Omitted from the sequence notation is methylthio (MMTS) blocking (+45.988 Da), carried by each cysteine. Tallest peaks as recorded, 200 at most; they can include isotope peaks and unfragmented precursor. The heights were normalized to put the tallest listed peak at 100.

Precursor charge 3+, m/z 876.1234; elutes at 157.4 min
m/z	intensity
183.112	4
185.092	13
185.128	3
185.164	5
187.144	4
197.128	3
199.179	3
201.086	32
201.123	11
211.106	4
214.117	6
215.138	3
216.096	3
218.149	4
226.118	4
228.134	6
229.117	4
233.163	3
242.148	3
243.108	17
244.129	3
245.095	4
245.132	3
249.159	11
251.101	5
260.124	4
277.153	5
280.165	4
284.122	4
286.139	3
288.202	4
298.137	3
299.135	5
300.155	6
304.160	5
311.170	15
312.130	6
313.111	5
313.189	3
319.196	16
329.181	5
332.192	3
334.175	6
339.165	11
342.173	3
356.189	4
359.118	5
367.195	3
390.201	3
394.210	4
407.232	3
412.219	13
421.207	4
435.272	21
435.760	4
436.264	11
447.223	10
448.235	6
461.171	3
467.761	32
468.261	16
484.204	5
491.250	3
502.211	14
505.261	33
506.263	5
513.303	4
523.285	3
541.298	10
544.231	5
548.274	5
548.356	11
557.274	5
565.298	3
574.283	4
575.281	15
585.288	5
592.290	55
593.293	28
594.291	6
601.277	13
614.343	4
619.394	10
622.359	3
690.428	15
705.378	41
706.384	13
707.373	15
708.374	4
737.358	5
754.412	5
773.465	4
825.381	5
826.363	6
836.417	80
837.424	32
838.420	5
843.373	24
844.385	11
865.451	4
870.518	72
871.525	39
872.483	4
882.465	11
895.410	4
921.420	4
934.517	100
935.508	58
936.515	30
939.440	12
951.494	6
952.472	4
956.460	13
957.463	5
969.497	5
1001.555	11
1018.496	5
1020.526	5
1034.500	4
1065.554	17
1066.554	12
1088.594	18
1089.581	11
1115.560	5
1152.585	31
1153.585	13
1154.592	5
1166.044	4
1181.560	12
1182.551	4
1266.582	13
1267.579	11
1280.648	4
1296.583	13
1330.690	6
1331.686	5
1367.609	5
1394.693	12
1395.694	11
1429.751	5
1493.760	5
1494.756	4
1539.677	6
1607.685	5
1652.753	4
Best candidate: GLYSATPSISGVVNQSMPM[+15.9949]AAIFLR
Assignment confidence: 0.90
Alternatives: none in contention
Mods: oxidation on M19 | Chemical formula: C116H188N30O35S2 | Matched intensity: 35% | Bond coverage: 14 of 24 | Order not fixed by the main ion series: G1-Y3, A5-G11, P18-M19, L24-R25
Peaks accounted for: 226.118 internal SGV-H2O; 244.129 internal SGV; 260.124 internal SAT; 286.139 internal TPS; 288.202 y2; 334.175 b3; 421.207 b4; 435.272 y3; 435.760 y8-CH4SO^2; 467.761 y8^2; 468.261 y8^2+i; 541.298 internal PSISGV; 548.356 y4; 575.281 b6-H2O; 619.394 y5; 690.428 y6; 773.465 y7-CH4SO; 870.518 y8-CH4SO; 871.525 y8-CH4SO+i; 934.517 y8; 1001.555 y9-CH4SO; 1034.500 b11; 1065.554 y9; 1066.554 y9+i; 1088.594 y10-CH4SO; 1115.560 b12-H2O; 1152.585 y10; 1153.585 y10+i; 1154.592 y10+2i; 1280.648 y11; 1330.690 y12-CH4SO; 1331.686 y12-CH4SO+i; 1394.693 y12; 1395.694 y12+i; 1429.751 y13-CH4SO; 1493.760 y13; 1494.756 y13+i

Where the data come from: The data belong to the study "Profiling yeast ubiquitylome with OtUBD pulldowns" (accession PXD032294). The sample originates from Saccharomyces cerevisiae. Sample details: material: whole cell lysate, affinity pulldown eluate; medium: YPD; time: mid-exponential phase. The protein sample was treated with trypsin for digestion. The spectra were recorded on Q Exactive.